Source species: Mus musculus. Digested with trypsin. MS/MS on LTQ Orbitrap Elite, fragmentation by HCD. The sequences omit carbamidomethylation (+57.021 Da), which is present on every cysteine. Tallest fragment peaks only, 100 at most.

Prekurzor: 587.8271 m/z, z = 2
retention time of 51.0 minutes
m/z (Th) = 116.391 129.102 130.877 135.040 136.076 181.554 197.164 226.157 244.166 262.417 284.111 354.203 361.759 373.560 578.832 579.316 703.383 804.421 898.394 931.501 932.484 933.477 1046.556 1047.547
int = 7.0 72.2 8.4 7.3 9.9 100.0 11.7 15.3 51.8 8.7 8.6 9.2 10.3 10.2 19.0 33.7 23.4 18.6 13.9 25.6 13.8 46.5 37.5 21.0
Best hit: KLETPNTFPK
Posterior probability: 0.99
Mods: none; Precursor error: +0.2 ppm; Intensity explained: 60%; Bonds covered: 5 of 9; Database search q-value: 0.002; Protein: Nucleolar and coiled-body phosphoprotein 1 (Nolc1, E9Q5C9); Location: 607-616; Protein's organism: Mus musculus; Peptide ends: one end was not made by the enzyme; Stretches of unproven order: P5-F8, P9-K10
Fragment ions:
129.102  y1-18
244.166  y2
933.477  y8
1046.556  y9
579.316  p-17^2
931.501  b8
703.383  y6
578.832  p-18^2
804.421  y7
226.157  y2-18
354.203  b3-17